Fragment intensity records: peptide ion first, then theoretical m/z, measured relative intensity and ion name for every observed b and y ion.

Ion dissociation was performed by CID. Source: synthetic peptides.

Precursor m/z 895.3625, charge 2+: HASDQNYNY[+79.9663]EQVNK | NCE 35
261.156[7] (y2)
296.135[4] (b3)
360.224[14] (y3)
411.162[37] (b4)
488.283[18] (y4)
539.221[15] (b5)
569.234[5] (y8^2)
587.203[6] (b9^2)
617.325[20] (y5)
651.725[12] (b10^2)
653.264[29] (b6)
690.285[3] (y10^2)
715.754[11] (b11^2)
747.798[16] (y11^2)
765.288[33] (b12^2)
791.315[2] (y12^2)
816.327[45] (b7)
822.310[5] (b13^2)
826.833[10] (y13^2)
860.355[31] (y6)
930.370[25] (b8)
974.398[39] (y7)
1137.461[39] (y8)
1173.400[37] (b9)
1251.504[44] (y9)
1302.442[47] (b10)
1379.563[3] (y10)
1430.501[33] (b11)
1494.590[25] (y11)
1529.569[46] (b12)
1581.622[100] (y12)
1643.612[10] (b13)
1652.659[9] (y13)

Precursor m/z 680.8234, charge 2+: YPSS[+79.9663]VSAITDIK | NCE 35
260.197[64] (y2)
261.123[25] (b2)
348.155[23] (b3)
374.216[2] (y7^2)
375.224[19] (y3)
476.271[55] (y4)
507.249[5] (y9^2)
515.154[10] (b4)
550.765[43] (y10^2)
589.356[41] (y5)
599.292[65] (y11^2)
614.222[95] (b5)
660.393[48] (y6)
747.425[100] (y7)
772.291[6] (b7)
846.493[28] (y8)
885.375[16] (b8)
986.423[6] (b9)
1013.491[10] (y9)
1100.523[25] (y10)
1101.450[85] (b10)
1197.576[5] (y11)
1214.534[19] (b11)

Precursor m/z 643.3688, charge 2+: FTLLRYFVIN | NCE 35
246.145[14] (y2)
249.123[2] (b2)
316.200[3] (b5^2)
345.213[9] (y3)
362.207[18] (b3)
397.732[3] (b6^2)
462.769[8] (y7^2)
471.266[8] (b7^2)
475.292[5] (b4)
492.282[9] (y4)
519.311[15] (y8^2)
520.800[32] (b8^2)
569.835[21] (y9^2)
577.342[100] (b9^2)
631.393[18] (b5)
655.345[2] (y5)
794.456[9] (b6)
811.446[8] (y6)
924.530[6] (y7)
941.524[29] (b7)
1037.614[5] (y8)
1040.593[62] (b8)
1138.662[5] (y9)
1153.677[21] (b9)

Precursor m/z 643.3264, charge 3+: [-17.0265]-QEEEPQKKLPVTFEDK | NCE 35
241.082[16] (b2)
262.140[15] (y2)
370.124[10] (b3)
391.182[2] (y3)
418.213[29] (y7^2)
474.755[9] (y8^2)
499.167[5] (b4)
538.251[40] (y4)
547.280[50] (b9^2)
595.806[19] (b10^2)
596.220[8] (b5)
695.864[1] (b12^2)
715.406[45] (y12^2)
724.278[3] (b6)
738.367[10] (y6)
779.927[3] (y13^2)
833.920[24] (b14^2)
835.420[100] (y7)
844.449[2] (y14^2)
852.373[1] (b7)
891.433[29] (b15^2)
948.504[7] (y8)
980.468[14] (b8)
1076.599[4] (y9)
1093.552[13] (b9)

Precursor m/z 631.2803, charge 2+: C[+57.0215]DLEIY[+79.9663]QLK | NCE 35
260.197[18] (y2)
276.065[36] (b2)
372.688[18] (y5^2)
388.255[14] (y3)
389.149[58] (b3)
437.210[4] (y6^2)
493.752[30] (y7^2)
518.192[53] (b4)
551.265[11] (y8^2)
744.369[100] (y5)
873.412[34] (y6)
874.305[20] (b6)
986.496[52] (y7)
1002.364[17] (b7)
1101.523[3] (y8)
1115.448[35] (b8)

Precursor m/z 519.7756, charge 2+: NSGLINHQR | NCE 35
175.119[11] (y1)
202.082[23] (b2)
259.104[43] (b3)
303.178[34] (y2)
334.185[6] (y5^2)
372.188[34] (b4)
390.727[13] (y6^2)
419.238[72] (y7^2)
432.720[2] (b8^2)
440.236[34] (y3)
462.754[49] (y8^2)
485.272[17] (b5)
554.279[94] (y4)
599.315[4] (b6)
667.363[100] (y5)
736.374[17] (b7)
780.448[11] (y6)
837.469[26] (y7)
864.432[11] (b8)

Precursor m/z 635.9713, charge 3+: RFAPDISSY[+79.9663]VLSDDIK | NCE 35
260.197[3] (y2)
350.692[2] (b6^2)
375.224[7] (y3)
394.208[4] (b7^2)
395.221[2] (y7^2)
437.725[2] (b8^2)
472.267[4] (b4)
490.251[20] (y4)
516.736[3] (y8^2)
559.239[19] (b9^2)
560.252[29] (y9^2)
577.283[56] (y5)
587.294[10] (b5)
603.768[14] (y10^2)
608.774[58] (b10^2)
660.310[2] (y11^2)
665.316[65] (b11^2)
690.367[21] (y6)
700.378[19] (b6)
708.832[34] (b12^2)
766.350[7] (y13^2)
787.410[11] (b7)
789.435[9] (y7)
801.869[2] (y14^2)
823.859[20] (b14^2)
874.442[3] (b8)
875.403[1] (y15^2)
880.401[100] (b15^2)
1032.465[4] (y8)
1117.471[9] (b9)
1119.497[2] (y9)
1206.529[1] (y10)
1216.540[8] (b10)

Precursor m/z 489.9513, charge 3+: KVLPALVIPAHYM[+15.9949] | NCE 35
311.718[3] (b6^2)
317.636[32] (y5^2)
341.255[3] (b3)
361.252[35] (b7^2)
374.178[20] (y6^2)
417.794[85] (b8^2)
423.713[7] (y7^2)
466.175[3] (y3)
480.255[3] (y8^2)
509.345[5] (b5)
537.213[1] (y4)
622.429[22] (b6)
634.265[100] (y5)
651.900[2] (b12^2)
721.497[53] (b7)
747.349[18] (y6)
834.581[10] (b8)
846.418[3] (y7)

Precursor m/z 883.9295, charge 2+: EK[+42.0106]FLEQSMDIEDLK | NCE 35
260.197[4] (y2)
300.155[8] (b2)
375.224[13] (y3)
447.224[14] (b3)
504.266[35] (y4)
518.244[6] (b8^2)
539.758[1] (y9^2)
560.308[9] (b4)
575.758[2] (b9^2)
604.279[1] (y10^2)
617.350[20] (y5)
632.300[3] (b10^2)
660.821[3] (y11^2)
689.350[15] (b5)
696.821[2] (b11^2)
732.377[49] (y6)
734.355[17] (y12^2)
754.335[3] (b12^2)
810.877[3] (b13^2)
817.409[15] (b6)
819.408[10] (y13^2)
863.418[37] (y7)
904.441[5] (b7)
950.450[100] (y8)
1035.482[11] (b8)
1078.509[86] (y9)
1150.509[8] (b9)
1207.551[89] (y10)
1263.593[17] (b10)
1320.635[45] (y11)
1392.635[11] (b11)
1467.704[50] (y12)
1507.662[9] (b12)
1620.746[8] (b13)
1637.809[1] (y13)

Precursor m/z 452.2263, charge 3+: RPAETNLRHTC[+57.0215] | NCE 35
179.048[38] (y1)
254.161[10] (b2)
280.096[64] (y2)
325.198[3] (b3)
335.169[9] (b6^2)
343.674[6] (y5^2)
391.711[9] (b7^2)
400.695[6] (y6^2)
417.155[10] (y3)
469.762[55] (b8^2)
515.740[7] (y8^2)
538.291[100] (b9^2)
551.259[3] (y9^2)
555.289[4] (b5)
573.256[14] (y4)
588.815[70] (b10^2)
599.785[26] (y10^2)
669.331[20] (b6)
686.340[10] (y5)
782.416[3] (b7)

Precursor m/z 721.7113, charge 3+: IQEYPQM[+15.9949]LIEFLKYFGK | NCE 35
242.150[5] (b2)
371.193[4] (b3)
534.256[2] (b4)
702.883[2] (y11^2)
815.439[27] (y13^2)
896.971[28] (y14^2)
961.492[100] (y15^2)
1025.521[3] (y16^2)
1031.556[1] (y8)

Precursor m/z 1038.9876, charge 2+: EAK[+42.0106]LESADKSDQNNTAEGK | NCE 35
333.177[6] (y3)
371.193[27] (b3)
404.214[9] (y4)
484.277[9] (b4)
505.262[9] (y5)
596.284[4] (y11^2)
608.788[1] (b11^2)
613.319[8] (b5)
619.305[19] (y6)
672.818[3] (b12^2)
689.316[2] (y13^2)
700.351[5] (b6)
729.839[2] (b13^2)
733.348[33] (y7)
771.388[11] (b7)
786.860[2] (b14^2)
797.353[8] (y15^2)
837.384[9] (b15^2)
853.895[21] (y16^2)
861.406[71] (y8)
872.903[4] (b16^2)
886.415[15] (b8)
937.424[6] (b17^2)
938.948[45] (y17^2)
965.935[5] (b18^2)
974.466[40] (y18^2)
976.433[30] (y9)
1014.510[7] (b9)
1063.465[65] (y10)
1101.542[12] (b10)
1191.560[96] (y11)
1216.569[100] (b11)
1306.587[50] (y12)
1344.628[15] (b12)
1377.624[24] (y13)
1458.671[13] (b13)
1464.656[75] (y14)
1572.714[12] (b14)
1593.699[31] (y15)
1673.761[12] (b15)
1706.783[14] (y16)
1744.798[11] (b16)
1873.841[15] (b17)
1930.862[3] (b18)

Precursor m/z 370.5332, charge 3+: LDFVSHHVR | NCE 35
229.118[14] (b2)
274.187[4] (y2)
318.172[10] (y5^2)
411.246[2] (y3)
441.241[100] (y7^2)
498.754[55] (y8^2)
635.337[2] (y5)